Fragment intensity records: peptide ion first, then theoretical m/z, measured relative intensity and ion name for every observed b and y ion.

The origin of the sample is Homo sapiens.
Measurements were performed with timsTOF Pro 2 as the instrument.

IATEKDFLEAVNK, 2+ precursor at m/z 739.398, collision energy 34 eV
261.156	888	y2
286.176	547	b3
360.224	611	y3
415.219	349	b4
431.261	412	y4
543.314	357	b5
560.304	690	y5
658.341	357	b6
673.388	999	y6
805.409	476	b7
820.456	357	y7
918.493	516	b8
935.483	79	y8
1047.536	436	b9
1063.578	365	y9
1118.573	206	b10
1192.621	500	y10
1217.641	79	b11
1293.668	206	y11
1331.684	365	b12
1364.706	79	y12

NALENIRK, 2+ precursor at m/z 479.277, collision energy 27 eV
299.171	151	b3
303.214	298	y2
416.298	204	y3
530.341	385	y4
542.257	173	b5
659.383	999	y5
772.468	547	y6
811.442	41	b7
843.505	241	y7

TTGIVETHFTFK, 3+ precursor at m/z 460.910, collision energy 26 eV
294.181	68	y2
373.208	279	b4
390.706	469	y6++
395.229	380	y3
455.227	408	y7++
504.761	387	y8++
542.297	557	y4
561.303	999	y9++
589.814	863	y10++
640.338	646	y11++
679.356	387	y5
780.404	632	y6
909.446	646	y7
1008.515	591	y8
1121.599	224	y9

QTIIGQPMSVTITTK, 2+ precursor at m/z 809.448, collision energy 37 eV
230.114	265	b2
248.160	178	y2
343.198	259	b3
349.208	175	y3
456.282	358	b4
462.292	84	y4
513.303	523	b5
563.340	171	y5
641.362	370	b6
662.408	202	y6
738.414	72	b7
749.440	193	y7
869.455	180	b8
880.481	141	y8
956.487	99	b9
977.534	999	y9
1105.592	144	y10
1162.614	262	y11
1275.698	141	y12
1370.735	87	b13
1388.782	169	y13

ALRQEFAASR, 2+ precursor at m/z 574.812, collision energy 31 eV
262.151	500	y2
333.188	480	y3
341.230	330	b3
404.225	999	y4
469.288	639	b4
551.294	490	y5
598.331	440	b5
680.336	529	y6
745.399	300	b6
808.395	470	y7
816.436	330	b7
887.473	470	b8
974.505	290	b9

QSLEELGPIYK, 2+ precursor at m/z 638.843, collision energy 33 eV
310.176	270	y2
329.182	405	b3
423.260	292	y3
458.225	270	b4
520.313	410	y4
577.334	999	y5
587.267	124	b5
690.419	416	y6
700.351	297	b6
757.373	394	b7
819.461	421	y7
948.504	292	y8
967.509	65	b9
1061.588	243	y9
1148.620	238	y10

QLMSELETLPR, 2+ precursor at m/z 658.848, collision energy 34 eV
242.150	547	b2
272.172	538	y2
373.190	461	b3
385.256	471	y3
460.222	989	b4
486.303	999	y4
615.346	720	y5
728.430	826	y6
831.392	106	b7
857.473	451	y7
932.439	211	b8
944.505	692	y8
1075.545	403	y9
1188.629	230	y10

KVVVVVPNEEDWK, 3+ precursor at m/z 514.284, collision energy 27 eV
327.239	174	b3
333.192	305	y2
410.677	224	y6++
426.307	230	b4
448.219	108	y3
459.204	353	y7++
508.738	161	y8++
525.376	999	b5
577.262	248	y4
624.444	502	b6
706.304	290	y5
820.347	299	y6
835.540	155	b8
917.400	843	y7
964.583	242	b9
1016.468	75	y8

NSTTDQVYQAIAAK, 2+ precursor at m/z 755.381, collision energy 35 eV
202.082	277	b2
289.187	707	y3
303.130	291	b3
402.271	258	y4
404.178	373	b4
473.308	382	y5
519.205	382	b5
601.367	258	y6
647.263	507	b6
746.332	339	b7
764.430	999	y7
863.499	330	y8
909.395	330	b8
991.557	473	y9
1037.453	134	b9
1106.584	239	y10
1108.491	134	b10
1207.632	182	y11
1221.575	124	b11
1292.612	253	b12
1308.679	253	y12
1363.649	172	b13

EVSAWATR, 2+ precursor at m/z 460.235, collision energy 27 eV
229.118	159	b2
276.167	107	y2
347.204	295	y3
387.187	84	b4
533.283	908	y4
604.320	447	y5
691.352	999	y6
790.421	136	y7

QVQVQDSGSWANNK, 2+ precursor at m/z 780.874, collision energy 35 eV
356.193	999	b3
446.236	930	y4
776.369	333	y7
863.401	888	y8
1106.486	291	y10
1205.555	389	y11

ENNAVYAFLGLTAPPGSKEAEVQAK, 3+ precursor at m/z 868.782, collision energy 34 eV
358.136	61	b3
429.173	245	b4
523.777	285	y10++
528.241	255	b5
620.830	479	y12++
645.357	51	y6
656.349	321	y13++
691.305	56	b6
706.873	163	y14++
762.342	56	b7
763.415	372	y15++
791.925	428	y16++
848.467	306	y17++
909.410	316	b8
922.002	301	y18++
957.520	290	y19++
1022.494	117	b9
1039.052	999	y20++
1046.548	245	y10
1088.586	515	y21++
1124.105	204	y22++
1181.126	250	y23++
1192.600	148	b11
1229.616	398	b24++
1240.653	250	y12

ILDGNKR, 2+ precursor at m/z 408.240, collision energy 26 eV
342.202	199	b3
417.257	125	y3
474.278	372	y4
513.267	162	b5
589.305	999	y5
641.362	60	b6
702.389	426	y6